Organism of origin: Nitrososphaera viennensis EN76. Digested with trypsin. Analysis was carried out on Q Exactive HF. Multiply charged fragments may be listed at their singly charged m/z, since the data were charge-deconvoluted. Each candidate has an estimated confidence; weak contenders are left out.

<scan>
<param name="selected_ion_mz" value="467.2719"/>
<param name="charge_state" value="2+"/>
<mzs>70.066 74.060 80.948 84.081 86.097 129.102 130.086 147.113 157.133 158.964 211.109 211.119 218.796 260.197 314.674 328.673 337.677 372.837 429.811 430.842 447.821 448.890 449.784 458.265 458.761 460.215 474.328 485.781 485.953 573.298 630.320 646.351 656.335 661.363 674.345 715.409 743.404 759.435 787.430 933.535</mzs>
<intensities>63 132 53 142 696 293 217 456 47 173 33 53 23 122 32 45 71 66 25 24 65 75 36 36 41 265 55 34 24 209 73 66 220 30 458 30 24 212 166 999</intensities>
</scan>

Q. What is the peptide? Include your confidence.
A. RSTDITIK
How sure: very strong, 98%
Next best: none

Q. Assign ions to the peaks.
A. 74.060 is imm T | 84.081 is imm K-NH3 | 86.097 is imm L/I | 129.102 is y1-H2O+ | 130.086 is y1-NH3+ | 147.113 is y1+ | 260.197 is y2+ | 328.673 is b6-H2O++ | 337.677 is b6++ | 458.265 is precursor-H2O++ | 458.761 is precursor-NH3++ | 460.215 is b4+ | 474.328 is y4+ | 573.298 is b5+ | 646.351 is a6+ | 656.335 is b6-H2O+ | 674.345 is b6+ | 759.435 is a7+ | 787.430 is b7+ | 933.535 is precursor+

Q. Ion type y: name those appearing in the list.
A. y1, y2 and y4.